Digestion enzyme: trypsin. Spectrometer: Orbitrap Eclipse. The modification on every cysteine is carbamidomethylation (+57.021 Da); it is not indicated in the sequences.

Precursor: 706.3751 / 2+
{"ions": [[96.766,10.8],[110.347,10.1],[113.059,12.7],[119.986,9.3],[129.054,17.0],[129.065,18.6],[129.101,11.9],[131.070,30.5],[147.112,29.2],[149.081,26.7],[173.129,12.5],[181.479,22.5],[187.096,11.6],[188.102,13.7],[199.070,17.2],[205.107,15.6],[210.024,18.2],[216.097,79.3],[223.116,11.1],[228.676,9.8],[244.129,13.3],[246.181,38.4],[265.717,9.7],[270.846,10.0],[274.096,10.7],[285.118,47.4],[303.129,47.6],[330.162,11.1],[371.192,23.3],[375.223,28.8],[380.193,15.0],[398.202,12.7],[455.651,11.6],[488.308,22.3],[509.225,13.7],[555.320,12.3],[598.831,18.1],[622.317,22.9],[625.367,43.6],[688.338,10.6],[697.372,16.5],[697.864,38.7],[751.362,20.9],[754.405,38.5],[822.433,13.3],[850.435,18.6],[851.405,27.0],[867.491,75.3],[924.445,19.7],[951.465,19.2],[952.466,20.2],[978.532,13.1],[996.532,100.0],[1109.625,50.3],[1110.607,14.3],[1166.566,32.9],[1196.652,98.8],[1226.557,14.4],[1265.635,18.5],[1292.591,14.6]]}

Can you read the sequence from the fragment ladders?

From precursor m/z 706.3751 and charge 2+, the neutral mass comes to 1410.736 Da.

y series, C-terminal residue first, counted from water plus a proton (19.018):
y1 147.112: +128.094 = K
y2 246.181: +99.069 = V
y3 375.223: +129.042 = E
y4 488.308: +113.085 = L/I
y5 625.367: +137.059 = H
y6 754.405: +129.038 = E
y7 867.491: +113.086 = L/I
y8 996.532: +129.041 = E
y9 1109.625: +113.093 = L/I
y10 1196.652: +87.027 = S
Last y ion to MH+: 215.09 = possibly N + T, or Q + S

b-ion series, N-terminus onward, starting at 1.007 (a proton):
b2 216.097: +215.090 = possibly N + T, or Q + S
b3 303.129: +87.032 = S
b? 924.445: +621.316 = an unresolved gap
b? 1166.566: +242.121 = possibly E + L/I, or K + N, or N + Q
b? 1265.635: +99.069 = V
MH+ minus water minus the last b ion: 128.10 = K

That gives <gap 215.090>SLELEHLEVK; these steps do not settle the rest. L stands for leucine or isoleucine, which have the same mass.

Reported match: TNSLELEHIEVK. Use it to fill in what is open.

The gap of 215.090 is TN, calculated 215.091.
Peptide mass: 1410.735 Da (calculated).

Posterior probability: 99%
Fragment annotation: y1-H2O+ = 129.101 | y1+ = 147.112 | a2+ = 188.102 | b2-NH3+ = 199.070 | b2+ = 216.097 | y2+ = 246.181 | b3-H2O+ = 285.118 | b3+ = 303.129 | y3+ = 375.223 | internal LEH = 380.193 | b4-H2O+ = 398.202 | y4+ = 488.308 | y9++ = 555.320 | y10++ = 598.831 | y5+ = 625.367 | prec-H2O++ = 697.372 | prec-NH3++ = 697.864 | y6+ = 754.405 | y7+ = 867.491 | b8+ = 924.445 | y8-H2O+ = 978.532 | y8+ = 996.532 | y9+ = 1109.625 | b10+ = 1166.566 | y10+ = 1196.652 | b11+ = 1265.635